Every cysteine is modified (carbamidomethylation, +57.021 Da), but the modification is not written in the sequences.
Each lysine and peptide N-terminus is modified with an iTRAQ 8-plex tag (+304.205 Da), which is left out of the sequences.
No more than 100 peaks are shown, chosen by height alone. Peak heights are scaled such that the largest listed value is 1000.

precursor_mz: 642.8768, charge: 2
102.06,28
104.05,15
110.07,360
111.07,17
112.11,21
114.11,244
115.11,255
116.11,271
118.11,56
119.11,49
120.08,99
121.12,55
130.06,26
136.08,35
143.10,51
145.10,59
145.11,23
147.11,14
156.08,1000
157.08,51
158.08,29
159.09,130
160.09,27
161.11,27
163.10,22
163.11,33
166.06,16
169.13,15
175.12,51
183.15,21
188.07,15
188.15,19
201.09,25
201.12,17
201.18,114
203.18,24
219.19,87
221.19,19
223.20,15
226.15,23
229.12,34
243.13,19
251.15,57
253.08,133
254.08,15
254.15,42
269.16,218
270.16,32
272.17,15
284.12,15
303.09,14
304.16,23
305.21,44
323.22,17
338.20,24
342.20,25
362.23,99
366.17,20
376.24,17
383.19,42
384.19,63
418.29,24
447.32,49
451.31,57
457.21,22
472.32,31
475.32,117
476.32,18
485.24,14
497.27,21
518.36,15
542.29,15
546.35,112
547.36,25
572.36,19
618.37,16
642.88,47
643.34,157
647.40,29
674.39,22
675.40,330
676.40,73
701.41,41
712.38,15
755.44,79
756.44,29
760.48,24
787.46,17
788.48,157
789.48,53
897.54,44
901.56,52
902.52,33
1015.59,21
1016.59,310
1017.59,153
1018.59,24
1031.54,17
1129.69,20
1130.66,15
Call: GLAEILDIH
Estimated confidence: 99%
Modified residues: only the fixed ones
Chemical formula: C51[13C]7H97N14[15N]O17
Error: -0.1 ppm
Bonds covered: 8 of 8
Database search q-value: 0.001
From protein: Putative hfb2 protein (C7M84_016463, A0A3R7PAX5)
Position in protein: 293-301
Organism: Penaeus vannamei
Neutral mass: 1283.739 Da
Order not fixed by the main ion series: none
What each peak is: 102.06 immonium E, 110.07 immonium H, 111.07 immonium H+i, 114.11 reporter ion, 115.11 reporter ion, 116.11 reporter ion, 118.11 reporter ion, 119.11 reporter ion, 121.12 reporter ion, 156.08 y1, 157.08 y1+i, 201.09 internal-AE, 201.12 internal-LD-28, 229.12 internal-LD, 243.13 internal-EI, 251.15 y2-18, 269.16 y2, 270.16 y2+i, 305.21 cleaved tag, 342.20 internal-ILD, 362.23 b1, 384.19 y3, 447.32 a2, 475.32 b2, 476.32 b2+i, 497.27 y4, 518.36 a3, 546.35 b3, 547.36 b3+i, 642.88 parent(2+), 647.40 a4, 675.40 b4, 676.40 b4+i, 760.48 a5, 788.48 b5, 789.48 b5+i, 901.56 b6, 1016.59 b7, 1017.59 b7+i, 1018.59 b7+2i

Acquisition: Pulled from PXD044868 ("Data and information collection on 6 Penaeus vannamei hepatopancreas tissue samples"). The origin of the sample is Penaeus vannamei. The sample: material: hepatopancreas; treatment: white spot syndrome virus infection; time: 12 h post infection. Digest: trypsin. Instrument | Q Exactive HF.